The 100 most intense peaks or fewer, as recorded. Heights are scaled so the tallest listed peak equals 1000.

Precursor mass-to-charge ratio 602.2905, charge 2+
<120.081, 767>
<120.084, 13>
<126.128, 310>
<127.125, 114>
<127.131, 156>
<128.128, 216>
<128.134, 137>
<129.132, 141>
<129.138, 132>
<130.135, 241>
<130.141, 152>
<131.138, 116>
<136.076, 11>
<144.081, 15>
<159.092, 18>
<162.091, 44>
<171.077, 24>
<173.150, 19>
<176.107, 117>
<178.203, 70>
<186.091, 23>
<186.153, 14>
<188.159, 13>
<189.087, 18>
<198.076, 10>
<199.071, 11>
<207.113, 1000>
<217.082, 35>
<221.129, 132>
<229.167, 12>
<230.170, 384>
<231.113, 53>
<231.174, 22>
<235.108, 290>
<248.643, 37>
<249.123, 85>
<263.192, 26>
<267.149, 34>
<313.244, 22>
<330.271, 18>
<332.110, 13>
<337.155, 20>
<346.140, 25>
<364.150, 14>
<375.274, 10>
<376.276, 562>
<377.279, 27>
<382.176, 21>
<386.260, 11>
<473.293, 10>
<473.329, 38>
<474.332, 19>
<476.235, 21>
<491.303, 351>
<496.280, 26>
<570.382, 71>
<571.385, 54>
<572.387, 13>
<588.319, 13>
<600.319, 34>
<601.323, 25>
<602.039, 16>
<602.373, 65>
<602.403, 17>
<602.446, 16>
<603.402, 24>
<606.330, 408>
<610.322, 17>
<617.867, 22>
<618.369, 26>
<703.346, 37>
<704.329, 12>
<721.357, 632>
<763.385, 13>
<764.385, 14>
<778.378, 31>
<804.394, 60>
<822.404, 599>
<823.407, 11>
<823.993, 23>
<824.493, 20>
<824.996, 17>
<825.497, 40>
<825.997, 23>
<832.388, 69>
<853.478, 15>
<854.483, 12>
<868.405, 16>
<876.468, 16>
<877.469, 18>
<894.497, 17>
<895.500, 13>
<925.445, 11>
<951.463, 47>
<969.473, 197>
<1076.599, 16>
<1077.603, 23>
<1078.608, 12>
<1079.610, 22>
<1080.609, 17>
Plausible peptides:
  SFFTDDDK[TMT6plex] | 99%
PTMs: a TMT 6/10/11-plex tag on K8
Mass error: +0.5 ppm
Matched intensity: 83%
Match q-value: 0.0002
From protein: Rho GDP-dissociation inhibitor 2 (Arhgdib, Q61599)
Measured neutral mass: 1202.566 Da
Marked peaks: a2 = 207.113; imm F = 120.081; y4 = 721.357; y5 = 822.404; y1 = 376.276; y3 = 606.330; whole tag = 230.170; y2 = 491.303; reporter = 126.128; b2 = 235.108; reporter = 130.135; reporter = 128.128; y6 = 969.473; reporter = 127.131; reporter = 130.141; reporter = 129.132; reporter = 128.134; reporter = 129.138; internal FT-CO = 221.129; reporter = 131.138; reporter = 127.125; internal FT = 249.123; y5-H2O = 804.394; internal FT-H2O = 231.113; y6-H2O = 951.463; y4-H2O = 703.346; internal TD = 217.082; y1 iso1 = 377.279; internal FTD-H2O = 346.140; whole tag iso1 = 231.174; y6-H2O 2+ = 476.235; b3 = 382.176; internal TD-CO = 189.087; internal FTD = 364.150; internal TDD = 332.110; y3-H2O = 588.319; y4-NH3 = 704.329; y5 iso1 = 823.407; internal TD-H2O = 199.071; y2-H2O = 473.293

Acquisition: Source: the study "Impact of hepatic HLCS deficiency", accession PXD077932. Species: Mus musculus. Digestion protease: trypsin. Instrument = Orbitrap Fusion Lumos; fragmentation = HCD.